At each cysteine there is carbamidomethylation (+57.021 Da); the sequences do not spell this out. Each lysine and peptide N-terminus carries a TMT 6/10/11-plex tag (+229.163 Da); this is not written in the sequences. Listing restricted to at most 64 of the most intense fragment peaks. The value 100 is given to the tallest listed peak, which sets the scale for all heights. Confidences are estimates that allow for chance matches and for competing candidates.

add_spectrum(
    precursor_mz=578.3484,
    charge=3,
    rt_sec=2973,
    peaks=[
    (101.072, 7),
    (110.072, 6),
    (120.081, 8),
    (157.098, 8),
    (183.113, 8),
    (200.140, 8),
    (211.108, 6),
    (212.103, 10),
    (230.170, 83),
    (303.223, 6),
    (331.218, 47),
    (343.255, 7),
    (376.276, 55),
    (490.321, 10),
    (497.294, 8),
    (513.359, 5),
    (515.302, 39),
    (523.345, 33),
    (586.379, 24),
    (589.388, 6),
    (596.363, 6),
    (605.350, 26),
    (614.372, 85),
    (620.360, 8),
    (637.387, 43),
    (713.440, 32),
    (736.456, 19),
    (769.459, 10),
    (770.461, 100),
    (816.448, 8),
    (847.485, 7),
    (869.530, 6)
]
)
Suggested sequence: TPSVVGVQVNFK - 0.99
PTMs: only the fixed ones
Matched intensity: 85%
Cleavages seen: 10 of 11
Order taken from the database: P2-S3
Peaks accounted for: y1 +K at 376.276, y2 +F at 523.345, y3 +N at 637.387, y4 +V at 736.456, b1 +T at 331.218, b3 +PS at 515.302, b4 +V at 614.372, b5 +V at 713.440, b6 +G at 770.461, b7 +V at 869.530, y3-NH3 at 620.360, y5-NH3 at 847.485, b3-H2O at 497.294, b4-H2O at 596.363, a1 at 303.223, a4 at 586.379, internal-VG at 157.098, immonium Q at 101.072, immonium F at 120.081, tag ion at 230.170

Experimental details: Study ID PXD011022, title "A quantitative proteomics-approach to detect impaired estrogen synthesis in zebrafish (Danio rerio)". The sample material stems from Danio rerio. Recorded for this sample: material: liver; time: 21 days exposure. Digest: trypsin. Spectra from Q Exactive.